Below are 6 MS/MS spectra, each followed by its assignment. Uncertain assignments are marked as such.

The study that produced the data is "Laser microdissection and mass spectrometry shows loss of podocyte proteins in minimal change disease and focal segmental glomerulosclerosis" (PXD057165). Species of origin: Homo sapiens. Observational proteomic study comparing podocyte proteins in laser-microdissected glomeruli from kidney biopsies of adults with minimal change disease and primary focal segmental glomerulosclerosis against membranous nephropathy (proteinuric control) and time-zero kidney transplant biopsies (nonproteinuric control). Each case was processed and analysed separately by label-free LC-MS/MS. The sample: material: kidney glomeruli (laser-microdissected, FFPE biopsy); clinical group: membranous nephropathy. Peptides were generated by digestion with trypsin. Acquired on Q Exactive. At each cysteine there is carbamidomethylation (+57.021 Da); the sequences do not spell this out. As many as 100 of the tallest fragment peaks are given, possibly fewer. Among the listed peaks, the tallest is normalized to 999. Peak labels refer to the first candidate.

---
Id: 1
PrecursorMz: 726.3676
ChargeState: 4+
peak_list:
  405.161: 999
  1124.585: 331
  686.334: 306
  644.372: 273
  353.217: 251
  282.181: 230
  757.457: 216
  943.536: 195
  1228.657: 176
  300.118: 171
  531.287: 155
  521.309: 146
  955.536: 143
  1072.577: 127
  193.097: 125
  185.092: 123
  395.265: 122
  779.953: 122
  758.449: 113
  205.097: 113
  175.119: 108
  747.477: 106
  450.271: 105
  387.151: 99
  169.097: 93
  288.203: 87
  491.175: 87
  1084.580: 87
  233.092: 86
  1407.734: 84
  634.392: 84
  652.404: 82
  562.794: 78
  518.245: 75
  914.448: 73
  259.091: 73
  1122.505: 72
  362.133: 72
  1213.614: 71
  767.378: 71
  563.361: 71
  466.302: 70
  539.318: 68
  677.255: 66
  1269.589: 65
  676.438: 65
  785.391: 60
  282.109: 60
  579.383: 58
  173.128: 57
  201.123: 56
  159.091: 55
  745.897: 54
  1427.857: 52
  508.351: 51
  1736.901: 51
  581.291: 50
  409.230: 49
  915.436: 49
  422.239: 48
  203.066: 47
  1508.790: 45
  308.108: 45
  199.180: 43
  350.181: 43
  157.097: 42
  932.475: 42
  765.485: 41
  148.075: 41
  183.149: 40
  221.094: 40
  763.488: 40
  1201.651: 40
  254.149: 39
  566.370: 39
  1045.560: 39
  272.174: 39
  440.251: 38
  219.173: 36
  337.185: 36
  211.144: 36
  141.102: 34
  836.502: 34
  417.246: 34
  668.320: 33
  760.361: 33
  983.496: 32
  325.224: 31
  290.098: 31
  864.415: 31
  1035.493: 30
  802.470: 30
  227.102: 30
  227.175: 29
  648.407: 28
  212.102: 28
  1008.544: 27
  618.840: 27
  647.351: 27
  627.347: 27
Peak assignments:
- 175.119: y1 +R
- 272.174: y2 +P
- 409.230: y3 +H
- 767.378: y6 +SK[Formyl]D
- 914.448: y7 +F
- 1124.585: y9 +PL
- 562.794: y9 2+
- 254.149: b3-H2O
Peptide: ASISTENFRPNFDVSIPLFSK[Formyl]DHPR - 0.30; ASISTENFRPNFDVSIPLFS[Formyl]KDHPR - 0.10
The fragments leave the site open.

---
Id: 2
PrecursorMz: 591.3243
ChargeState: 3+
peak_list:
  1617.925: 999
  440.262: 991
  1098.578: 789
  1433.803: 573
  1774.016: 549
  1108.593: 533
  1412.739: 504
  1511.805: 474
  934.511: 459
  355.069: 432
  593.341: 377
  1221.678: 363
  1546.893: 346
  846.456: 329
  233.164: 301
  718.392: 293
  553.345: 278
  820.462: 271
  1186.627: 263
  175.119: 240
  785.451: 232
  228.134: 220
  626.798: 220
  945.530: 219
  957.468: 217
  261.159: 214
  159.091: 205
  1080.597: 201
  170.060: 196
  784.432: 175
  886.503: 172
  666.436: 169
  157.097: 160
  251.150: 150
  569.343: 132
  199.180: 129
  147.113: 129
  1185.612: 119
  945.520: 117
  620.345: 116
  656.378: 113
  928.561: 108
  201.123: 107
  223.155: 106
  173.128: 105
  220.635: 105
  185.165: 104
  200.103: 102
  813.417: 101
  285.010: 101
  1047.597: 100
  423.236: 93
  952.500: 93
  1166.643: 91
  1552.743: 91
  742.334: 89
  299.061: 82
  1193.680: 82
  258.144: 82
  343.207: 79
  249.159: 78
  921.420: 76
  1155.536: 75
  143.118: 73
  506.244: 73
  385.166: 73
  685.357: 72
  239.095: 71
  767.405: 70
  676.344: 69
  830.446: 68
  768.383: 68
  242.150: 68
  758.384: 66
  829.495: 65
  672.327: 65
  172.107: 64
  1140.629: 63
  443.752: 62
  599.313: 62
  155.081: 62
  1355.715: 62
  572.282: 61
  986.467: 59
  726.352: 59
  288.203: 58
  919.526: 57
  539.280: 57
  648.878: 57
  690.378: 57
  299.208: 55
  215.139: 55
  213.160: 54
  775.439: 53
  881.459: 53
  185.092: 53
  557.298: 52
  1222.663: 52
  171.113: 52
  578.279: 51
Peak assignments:
- 175.119: y1 +R
- 288.203: y2 +I
- 785.451: y6
- 886.503: y7 +T
- 443.752: y7 2+
- 1098.578: y9 +PD
- 1185.612: y10 +S
- 1355.715: y12 +GL
- 1412.739: y13 +G
- 1511.805: y14 +V
- 261.159: b2 +IF
- 569.343: b6-H2O
- 656.378: b7-H2O
- 233.164: a2
- 228.134: int. GGL
- 258.144: int. GLS
Peptide: IFVGGLSPDTPEEK[Methyl]IR - 0.65; IFVGGLSPDTPE[Methyl]EKIR - 0.15; IFVGGLSPDTPEE[Methyl]KIR - 0.15
The fragments leave the site open.
Protein: Heterogeneous nuclear ribonucleoprotein D0 (HNRNPD, Q14103); Residues: 184-199

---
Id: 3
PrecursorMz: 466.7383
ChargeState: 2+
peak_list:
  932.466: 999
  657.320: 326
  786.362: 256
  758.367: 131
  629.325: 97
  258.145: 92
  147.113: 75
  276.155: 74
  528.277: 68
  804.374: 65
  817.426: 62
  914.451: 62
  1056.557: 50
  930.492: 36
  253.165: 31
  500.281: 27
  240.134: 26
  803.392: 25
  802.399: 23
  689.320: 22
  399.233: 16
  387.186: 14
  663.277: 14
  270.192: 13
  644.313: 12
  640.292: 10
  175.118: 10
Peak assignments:
- 147.113: y1 +K
- 276.155: y2 +E
- 663.277: y5 +EEE
- 270.192: b2 +LR
- 399.233: b3 +E
- 528.277: b4 +E
- 657.320: b5 +E
- 786.362: b6 +E
- 258.145: y2-H2O
- 387.186: y3-H2O
- 253.165: b2-NH3
- 640.292: b5-NH3
- 500.281: a4
- 629.325: a5
- 758.367: a6
- 932.466: precursor
Peptide: LREEEEK - 0.70; RLEEEEK - 0.15
Different peptides fit this precursor.

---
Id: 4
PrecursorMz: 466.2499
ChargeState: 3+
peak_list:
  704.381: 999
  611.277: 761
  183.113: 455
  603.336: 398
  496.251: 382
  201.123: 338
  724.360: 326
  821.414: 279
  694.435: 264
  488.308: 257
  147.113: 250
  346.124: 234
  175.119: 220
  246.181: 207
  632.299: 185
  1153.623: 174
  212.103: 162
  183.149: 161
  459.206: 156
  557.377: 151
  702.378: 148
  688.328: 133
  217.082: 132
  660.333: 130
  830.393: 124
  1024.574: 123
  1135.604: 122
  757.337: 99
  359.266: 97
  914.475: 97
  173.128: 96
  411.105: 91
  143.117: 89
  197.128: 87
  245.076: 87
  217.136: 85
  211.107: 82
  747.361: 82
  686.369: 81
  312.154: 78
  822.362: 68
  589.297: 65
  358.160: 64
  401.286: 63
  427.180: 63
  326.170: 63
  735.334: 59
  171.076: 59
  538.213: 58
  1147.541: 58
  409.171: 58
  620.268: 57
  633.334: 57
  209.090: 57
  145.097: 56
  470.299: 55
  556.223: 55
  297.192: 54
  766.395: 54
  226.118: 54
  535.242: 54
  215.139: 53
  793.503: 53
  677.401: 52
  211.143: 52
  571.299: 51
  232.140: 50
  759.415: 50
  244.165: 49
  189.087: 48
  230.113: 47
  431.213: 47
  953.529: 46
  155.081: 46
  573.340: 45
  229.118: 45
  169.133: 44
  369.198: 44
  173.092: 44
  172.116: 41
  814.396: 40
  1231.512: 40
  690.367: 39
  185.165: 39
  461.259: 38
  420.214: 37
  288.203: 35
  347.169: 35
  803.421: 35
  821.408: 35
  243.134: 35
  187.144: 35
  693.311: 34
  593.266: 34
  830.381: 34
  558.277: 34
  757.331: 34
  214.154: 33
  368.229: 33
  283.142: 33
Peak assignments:
- 175.119: y1 +R
- 288.203: y2 +L
- 401.286: y3 +I
- 557.377: y4 +K[Formyl]
- 694.435: y5 +H
- 793.503: y6 +V
- 953.529: y7 +C
- 1024.574: y8 +A
- 1153.623: y9 +E
- 1135.604: y9-H2O
- 226.118: b2-H2O
- 427.180: b4-NH3
- 822.362: b7-H2O
Peptide: DKEACVHK[Formyl]ILR - 0.40

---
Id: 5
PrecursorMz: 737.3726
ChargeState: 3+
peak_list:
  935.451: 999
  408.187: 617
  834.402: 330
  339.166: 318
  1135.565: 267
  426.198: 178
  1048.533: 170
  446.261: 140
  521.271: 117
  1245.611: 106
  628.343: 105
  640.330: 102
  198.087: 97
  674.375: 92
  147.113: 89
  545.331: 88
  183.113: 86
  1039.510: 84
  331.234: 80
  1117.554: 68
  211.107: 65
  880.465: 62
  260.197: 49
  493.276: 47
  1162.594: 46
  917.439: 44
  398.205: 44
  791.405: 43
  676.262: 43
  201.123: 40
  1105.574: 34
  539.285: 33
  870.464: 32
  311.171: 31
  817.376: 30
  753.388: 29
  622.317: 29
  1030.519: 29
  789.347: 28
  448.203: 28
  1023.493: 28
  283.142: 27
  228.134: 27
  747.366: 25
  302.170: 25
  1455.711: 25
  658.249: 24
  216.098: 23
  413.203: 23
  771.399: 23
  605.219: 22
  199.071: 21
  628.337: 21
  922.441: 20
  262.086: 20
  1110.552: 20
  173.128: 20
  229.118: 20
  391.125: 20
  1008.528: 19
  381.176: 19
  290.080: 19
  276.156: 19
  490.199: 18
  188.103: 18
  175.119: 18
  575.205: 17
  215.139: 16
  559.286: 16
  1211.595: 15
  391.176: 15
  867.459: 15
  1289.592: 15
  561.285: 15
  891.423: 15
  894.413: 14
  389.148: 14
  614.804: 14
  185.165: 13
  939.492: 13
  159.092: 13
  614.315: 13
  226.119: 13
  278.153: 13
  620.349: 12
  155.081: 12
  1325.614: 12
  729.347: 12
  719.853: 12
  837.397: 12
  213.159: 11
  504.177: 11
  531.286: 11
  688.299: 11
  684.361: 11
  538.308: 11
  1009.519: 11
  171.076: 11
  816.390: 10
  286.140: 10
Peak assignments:
- 147.113: y1 +K
- 278.153: y2 +M
- 538.308: y4 +FL
- 867.459: y7 +SEL
- 1039.510: y9 +GD
- 1110.552: y10 +A
- 1211.595: y11 +T
- 684.361: b7
- 771.399: b8 +S
- 870.464: b9 +V
- 614.804: b13 2+
- 521.271: y4-NH3
- 226.119: b2-H2O
- 283.142: b3-H2O
- 753.388: b8-H2O
- 1325.614: b14-H2O
- 1023.493: b20-H2O 2+
Peptide: KN[Deamidated]GQLAASVETAGDSELFLMK - 0.60; KNGQ[Deamidated]LAASVETAGDSELFLMK - 0.05
The fragments leave the site open.

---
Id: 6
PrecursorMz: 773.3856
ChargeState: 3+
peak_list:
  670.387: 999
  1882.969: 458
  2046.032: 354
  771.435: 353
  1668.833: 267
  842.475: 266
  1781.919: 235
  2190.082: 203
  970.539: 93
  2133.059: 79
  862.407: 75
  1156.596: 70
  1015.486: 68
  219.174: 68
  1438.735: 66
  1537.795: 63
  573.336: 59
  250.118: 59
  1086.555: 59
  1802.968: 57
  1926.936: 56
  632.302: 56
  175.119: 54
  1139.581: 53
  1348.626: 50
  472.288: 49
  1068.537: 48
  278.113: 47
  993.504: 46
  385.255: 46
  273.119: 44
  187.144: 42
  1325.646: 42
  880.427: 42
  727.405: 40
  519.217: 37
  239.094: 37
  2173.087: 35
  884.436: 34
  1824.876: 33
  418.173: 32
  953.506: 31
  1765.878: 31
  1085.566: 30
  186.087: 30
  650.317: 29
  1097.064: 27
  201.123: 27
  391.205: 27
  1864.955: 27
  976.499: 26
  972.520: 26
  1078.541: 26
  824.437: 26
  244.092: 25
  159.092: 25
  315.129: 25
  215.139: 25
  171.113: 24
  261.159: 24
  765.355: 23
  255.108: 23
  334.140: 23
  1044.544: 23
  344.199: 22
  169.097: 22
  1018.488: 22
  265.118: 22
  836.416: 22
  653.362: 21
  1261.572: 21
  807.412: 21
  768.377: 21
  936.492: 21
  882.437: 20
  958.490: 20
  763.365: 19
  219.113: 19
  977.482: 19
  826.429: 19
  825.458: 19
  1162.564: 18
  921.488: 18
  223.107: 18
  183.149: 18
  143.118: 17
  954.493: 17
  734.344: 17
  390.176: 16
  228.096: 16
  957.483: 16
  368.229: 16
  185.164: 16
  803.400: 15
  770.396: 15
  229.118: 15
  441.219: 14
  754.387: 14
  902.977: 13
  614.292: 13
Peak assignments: no ion series assigned
Peptide: no reliable match